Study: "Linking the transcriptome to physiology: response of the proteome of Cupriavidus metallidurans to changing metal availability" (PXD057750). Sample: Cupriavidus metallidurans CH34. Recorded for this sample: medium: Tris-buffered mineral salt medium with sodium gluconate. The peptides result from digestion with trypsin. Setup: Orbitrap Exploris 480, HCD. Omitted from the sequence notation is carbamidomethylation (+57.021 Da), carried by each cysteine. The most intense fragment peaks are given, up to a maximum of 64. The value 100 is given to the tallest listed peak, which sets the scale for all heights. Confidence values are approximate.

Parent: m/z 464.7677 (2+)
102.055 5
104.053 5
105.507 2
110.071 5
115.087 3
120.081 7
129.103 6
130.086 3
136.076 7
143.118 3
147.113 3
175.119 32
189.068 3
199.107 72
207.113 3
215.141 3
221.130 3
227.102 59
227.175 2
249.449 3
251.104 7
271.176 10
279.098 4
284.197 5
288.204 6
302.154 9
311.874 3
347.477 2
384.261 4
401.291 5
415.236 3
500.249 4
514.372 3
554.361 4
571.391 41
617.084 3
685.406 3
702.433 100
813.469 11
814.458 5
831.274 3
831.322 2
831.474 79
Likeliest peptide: PEMGLLLR, confident
Elemental formula: C41H73N11O11S | Calculated mass: 927.5212 Da | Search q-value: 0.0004 | Organism: Cupriavidus metallidurans | Measured neutral mass: 927.521 Da | Cleavage: one end was not made by the enzyme
Explained peaks: {"175.119": "y1", "288.204": "y2", "401.291": "y3", "514.372": "y4", "571.391": "y5", "702.433": "y6", "831.474": "y7", "227.102": "b2", "271.176": "y2-NH3", "384.261": "y3-NH3", "554.361": "y5-NH3", "685.406": "y6-NH3", "813.469": "y7-H2O", "814.458": "y7-NH3", "199.107": "a2", "189.068": "int(MG)", "227.175": "int(LL)", "284.197": "int(GLL)", "302.154": "int(MGL)", "415.236": "int(MGLL)", "102.055": "Imm-E", "104.053": "Imm-M"}